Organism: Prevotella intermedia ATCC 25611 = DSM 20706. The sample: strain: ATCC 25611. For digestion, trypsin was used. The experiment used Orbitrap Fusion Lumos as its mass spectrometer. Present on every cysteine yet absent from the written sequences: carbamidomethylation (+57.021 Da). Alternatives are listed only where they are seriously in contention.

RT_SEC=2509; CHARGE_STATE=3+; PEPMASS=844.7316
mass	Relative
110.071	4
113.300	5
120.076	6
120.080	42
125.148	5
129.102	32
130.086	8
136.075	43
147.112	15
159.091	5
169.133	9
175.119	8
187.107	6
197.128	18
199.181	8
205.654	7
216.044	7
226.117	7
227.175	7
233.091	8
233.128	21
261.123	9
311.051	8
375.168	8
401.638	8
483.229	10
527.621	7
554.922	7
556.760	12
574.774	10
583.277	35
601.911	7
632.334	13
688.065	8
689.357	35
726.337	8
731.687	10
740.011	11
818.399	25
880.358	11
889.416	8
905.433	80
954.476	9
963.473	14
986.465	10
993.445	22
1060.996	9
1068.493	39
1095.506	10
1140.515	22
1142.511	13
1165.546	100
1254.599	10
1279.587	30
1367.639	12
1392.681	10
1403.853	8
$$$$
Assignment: YGGNMKDNLFLNPYSEGTENIR [99%]
Modified residues: none | Chemical formula: C110H166N30O37S | Precursor mass error: -0.8 ppm | Intensity explained: 61% | Backbone bonds with an ion: 11 of 21
Peak identities:
120.080: imm F
136.075: imm Y
175.119: y1
233.128: internal PY-CO
261.123: internal PY
375.168: internal MKD
583.277: y10^2+
632.334: y5
689.357: y6
818.399: y7
880.358: b8
905.433: y8
993.445: b9
1068.493: y9
1140.515: b10
1165.546: y10
1279.587: y11
1367.639: b12
1392.681: y12